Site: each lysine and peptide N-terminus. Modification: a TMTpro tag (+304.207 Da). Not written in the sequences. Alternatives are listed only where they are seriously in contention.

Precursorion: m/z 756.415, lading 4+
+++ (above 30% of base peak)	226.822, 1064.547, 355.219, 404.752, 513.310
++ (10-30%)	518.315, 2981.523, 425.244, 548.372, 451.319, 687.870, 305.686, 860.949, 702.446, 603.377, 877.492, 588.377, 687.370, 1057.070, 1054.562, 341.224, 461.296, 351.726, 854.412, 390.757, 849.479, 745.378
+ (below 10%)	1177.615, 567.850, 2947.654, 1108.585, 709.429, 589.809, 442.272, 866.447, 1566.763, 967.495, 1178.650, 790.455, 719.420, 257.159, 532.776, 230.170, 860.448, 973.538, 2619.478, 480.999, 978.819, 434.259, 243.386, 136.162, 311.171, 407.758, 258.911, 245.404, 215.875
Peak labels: 451.32 [y1 +K] | 588.38 [y2 +H] | 719.42 [y3 +M] | 790.46 [y4 +A] | 877.49 [y5 +S] | 1177.62 [y7 +NW] | 687.37 [y9^2+ +PV] | 442.27 [b1 +H] | 513.31 [b2 +A] | 257.16 [b2^2+] | 305.69 [b3^2+ +P] | 709.43 [b4 +V] | 355.22 [b4^2+] | 404.75 [b5^2+ +V] | 461.30 [b6^2+ +L] | 518.32 [b7^2+ +N] | 567.85 [b8^2+ +V] | 1108.59 [b18-NH3^2+] | 311.17 [int. PVN] | 687.87 [y9^2+ M+1]
Interpretation: HAPVVLNVSALEDPVNWSAMHK (near certain, 99%)
Mods: only the fixed ones
Chemical formula: C124[13C]14H218N32[15N]4O37S
Bond coverage: 15 of 21
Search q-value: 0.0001
Measured neutral mass: 3021.631 Da
Order not shown by the fragments: S9-D13, P14-V15, N16-W17

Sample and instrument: Digestion protease: trypsin. Instrument of acquisition: Orbitrap Fusion Lumos.